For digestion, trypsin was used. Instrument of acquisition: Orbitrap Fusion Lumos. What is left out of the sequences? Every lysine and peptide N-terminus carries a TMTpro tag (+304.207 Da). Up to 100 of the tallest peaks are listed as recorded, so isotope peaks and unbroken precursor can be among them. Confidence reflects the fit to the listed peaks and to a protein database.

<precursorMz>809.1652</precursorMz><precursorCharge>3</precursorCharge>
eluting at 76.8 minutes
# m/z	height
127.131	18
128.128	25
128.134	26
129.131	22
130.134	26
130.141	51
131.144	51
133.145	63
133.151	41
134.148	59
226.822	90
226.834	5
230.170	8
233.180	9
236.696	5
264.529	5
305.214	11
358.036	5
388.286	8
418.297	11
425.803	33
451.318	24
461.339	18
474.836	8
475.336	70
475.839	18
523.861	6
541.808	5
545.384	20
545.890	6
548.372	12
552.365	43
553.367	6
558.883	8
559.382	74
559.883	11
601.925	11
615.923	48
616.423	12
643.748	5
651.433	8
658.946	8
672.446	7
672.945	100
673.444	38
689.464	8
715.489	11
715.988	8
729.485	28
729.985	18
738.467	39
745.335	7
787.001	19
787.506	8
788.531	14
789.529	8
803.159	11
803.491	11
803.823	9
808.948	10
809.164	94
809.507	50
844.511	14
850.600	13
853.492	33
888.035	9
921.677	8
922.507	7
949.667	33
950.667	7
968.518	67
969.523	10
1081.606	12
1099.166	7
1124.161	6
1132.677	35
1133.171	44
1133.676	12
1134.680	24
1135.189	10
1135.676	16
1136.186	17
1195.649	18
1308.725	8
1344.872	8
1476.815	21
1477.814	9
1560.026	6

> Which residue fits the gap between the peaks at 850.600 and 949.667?
The match is valine (V): gap 99.067, residue mass 99.068.

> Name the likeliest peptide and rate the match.
LKVPAININ[Deamidated]DSVTK
Est. probability: 99%
Next best: n/a

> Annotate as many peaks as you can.
y1+: 451.318
y2+: 552.365
y3+: 651.433
y4+: 738.467
y5+: 853.492
y6+: 968.518
y7+: 1081.606
y8+: 1195.649
y9+: 1308.725
y11+: 1476.815
b1+: 418.297
b2+: 850.600
b2++: 425.803
b3+: 949.667
b3++: 475.336
b4++: 523.861
b5++: 559.382
b6++: 615.923
b7+: 1344.872
b7++: 672.945
b8++: 729.485
b9++: 787.001
b10++: 844.511
b11++: 888.035
a3+: 921.677
precursor-H2O+++: 803.159
precursor+++: 809.164
intact tag: 305.214
reporter: 127.131
reporter: 128.128
reporter: 128.134
reporter: 129.131
reporter: 130.134
reporter: 130.141
reporter: 131.144
reporter: 133.145
reporter: 133.151
reporter: 134.148
b3++ iso1: 475.839
y2+ iso1: 553.367
b5++ iso1: 559.883
b6++ iso1: 616.423
b7++ iso1: 673.444
b8++ iso1: 729.985
b9++ iso1: 787.506
precursor-H2O+++ iso1: 803.491
precursor-H2O+++ iso2: 803.823
b3+ iso1: 950.667
y6+ iso1: 969.523
y11+ iso1: 1477.814

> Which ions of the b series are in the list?
b1, b2, b3, b4, b5, b6, b7, b8, b9, b10 and b11.

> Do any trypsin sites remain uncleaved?
Missed cleavage count: 1; located after K2.

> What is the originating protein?
Adenosylhomocysteinase (ahcY, Q6MNC0), residues 201 to 214.